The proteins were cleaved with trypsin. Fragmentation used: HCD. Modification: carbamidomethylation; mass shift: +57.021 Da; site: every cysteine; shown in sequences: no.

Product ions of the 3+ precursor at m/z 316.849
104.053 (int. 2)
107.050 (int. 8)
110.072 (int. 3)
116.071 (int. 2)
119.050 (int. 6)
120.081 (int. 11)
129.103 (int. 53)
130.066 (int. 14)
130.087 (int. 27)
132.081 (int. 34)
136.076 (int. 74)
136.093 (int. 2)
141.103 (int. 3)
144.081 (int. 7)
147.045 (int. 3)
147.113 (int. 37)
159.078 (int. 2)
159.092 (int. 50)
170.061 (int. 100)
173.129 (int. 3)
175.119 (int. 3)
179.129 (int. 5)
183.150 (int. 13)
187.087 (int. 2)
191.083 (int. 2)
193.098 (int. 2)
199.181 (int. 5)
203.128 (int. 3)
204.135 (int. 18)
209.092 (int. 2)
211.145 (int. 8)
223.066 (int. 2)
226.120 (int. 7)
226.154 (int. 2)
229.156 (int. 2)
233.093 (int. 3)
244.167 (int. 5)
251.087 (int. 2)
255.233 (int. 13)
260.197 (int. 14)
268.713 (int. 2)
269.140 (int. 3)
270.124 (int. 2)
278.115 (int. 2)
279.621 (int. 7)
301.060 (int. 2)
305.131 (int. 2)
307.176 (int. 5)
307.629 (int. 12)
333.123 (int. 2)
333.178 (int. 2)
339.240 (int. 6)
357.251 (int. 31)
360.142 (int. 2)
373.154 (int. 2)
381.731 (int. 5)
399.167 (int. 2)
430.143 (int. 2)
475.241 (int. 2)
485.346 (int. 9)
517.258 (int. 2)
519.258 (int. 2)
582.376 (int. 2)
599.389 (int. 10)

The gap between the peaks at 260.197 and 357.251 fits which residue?
The difference is 97.054, which corresponds to proline (P), residue mass 97.053.

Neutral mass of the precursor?
947.525 Da, calculated as (m/z − 1.00728) × 3.

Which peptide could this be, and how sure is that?
1. WYNKPLK | almost certain

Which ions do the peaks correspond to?
y1-H2O: 129.103
y1-NH3: 130.087
Imm-Y: 136.076
y1: 147.113
Imm-W: 159.092
y3 2+: 179.129
y2: 260.197
y3-H2O: 339.240
y3: 357.251
y6 2+: 381.731
y4: 485.346
y5: 599.389

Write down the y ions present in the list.
y1, y2, y3, y4, y5 and y6.

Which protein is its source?
Serine/threonine-protein kinase Chk1 (CHEK1, O14757), residues 264 to 270.

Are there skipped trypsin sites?
None.

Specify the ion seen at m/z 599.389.
At m/z 599.389: y5, corresponding to the last 5 residues (NKPLK), charge 1+.